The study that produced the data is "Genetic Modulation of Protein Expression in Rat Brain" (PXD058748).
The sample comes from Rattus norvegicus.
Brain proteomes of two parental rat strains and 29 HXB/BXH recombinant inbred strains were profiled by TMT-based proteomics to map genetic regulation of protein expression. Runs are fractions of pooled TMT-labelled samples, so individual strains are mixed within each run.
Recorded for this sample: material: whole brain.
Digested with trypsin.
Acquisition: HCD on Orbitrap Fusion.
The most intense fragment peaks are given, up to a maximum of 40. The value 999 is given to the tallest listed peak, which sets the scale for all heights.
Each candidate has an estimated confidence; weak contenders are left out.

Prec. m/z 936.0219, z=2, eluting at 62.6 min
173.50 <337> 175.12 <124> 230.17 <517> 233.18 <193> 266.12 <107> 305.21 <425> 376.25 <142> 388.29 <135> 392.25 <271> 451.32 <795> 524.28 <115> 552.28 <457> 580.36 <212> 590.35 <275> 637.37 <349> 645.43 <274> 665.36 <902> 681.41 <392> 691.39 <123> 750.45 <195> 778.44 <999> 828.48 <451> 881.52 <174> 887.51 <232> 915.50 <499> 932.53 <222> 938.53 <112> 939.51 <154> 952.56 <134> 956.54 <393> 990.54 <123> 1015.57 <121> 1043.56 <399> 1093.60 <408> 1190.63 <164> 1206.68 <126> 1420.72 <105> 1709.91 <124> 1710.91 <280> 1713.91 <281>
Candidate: (tmtpro)-SC(cam)LLHQFTEK(tmtpro) (confidence 99%)
Calculated monoisotopic mass: 1870.0268 Da
Error: +1.3 ppm
Intensity explained: 71%
Backbone bonds with an ion: 9 of 9
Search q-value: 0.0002
Protein: Ras-related protein Rab-14 (Rab14, P61107)
Taxon: Rattus norvegicus
Order taken from the database: none
Peaks accounted for:
m/z 266.12: int. HQ
m/z 305.21: cleaved tag
m/z 392.25: b1
m/z 451.32: y1
m/z 524.28: a2
m/z 552.28: b2
m/z 580.36: y2
m/z 637.37: a3
m/z 665.36: b3
m/z 681.41: y3
m/z 750.45: a4
m/z 778.44: b4
m/z 828.48: y4
m/z 887.51: a5
m/z 915.50: b5
m/z 938.53: y5-H2O
m/z 939.51: y5-NH3
m/z 956.54: y5
m/z 1015.57: a6
m/z 1043.56: b6
m/z 1093.60: y6
m/z 1190.63: b7
m/z 1206.68: y7
m/z 1420.72: b9